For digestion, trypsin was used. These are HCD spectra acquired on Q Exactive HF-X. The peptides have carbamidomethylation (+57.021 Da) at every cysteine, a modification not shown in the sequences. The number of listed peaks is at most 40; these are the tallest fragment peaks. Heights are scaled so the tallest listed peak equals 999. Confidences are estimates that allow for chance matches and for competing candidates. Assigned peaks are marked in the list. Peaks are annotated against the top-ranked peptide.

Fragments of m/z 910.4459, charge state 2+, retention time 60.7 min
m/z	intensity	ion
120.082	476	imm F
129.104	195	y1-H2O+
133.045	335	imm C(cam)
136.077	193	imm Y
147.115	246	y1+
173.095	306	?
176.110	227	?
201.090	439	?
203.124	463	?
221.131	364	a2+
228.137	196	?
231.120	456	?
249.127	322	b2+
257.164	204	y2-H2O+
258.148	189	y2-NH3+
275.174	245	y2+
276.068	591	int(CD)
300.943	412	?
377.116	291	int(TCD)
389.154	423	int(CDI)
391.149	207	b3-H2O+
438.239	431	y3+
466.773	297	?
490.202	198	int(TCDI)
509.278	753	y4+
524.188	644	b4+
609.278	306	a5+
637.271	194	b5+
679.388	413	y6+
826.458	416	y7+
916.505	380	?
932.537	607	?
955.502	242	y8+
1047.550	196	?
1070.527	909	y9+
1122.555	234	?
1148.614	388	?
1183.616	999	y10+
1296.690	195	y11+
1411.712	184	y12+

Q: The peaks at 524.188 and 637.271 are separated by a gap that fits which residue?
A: Delta = 113.083; match: leucine or isoleucine (L/I) (residue mass 113.084).

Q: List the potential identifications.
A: FTCDILDEFGIAYQK
Posterior probability: 99%

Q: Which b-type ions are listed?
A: b2, b4 and b5.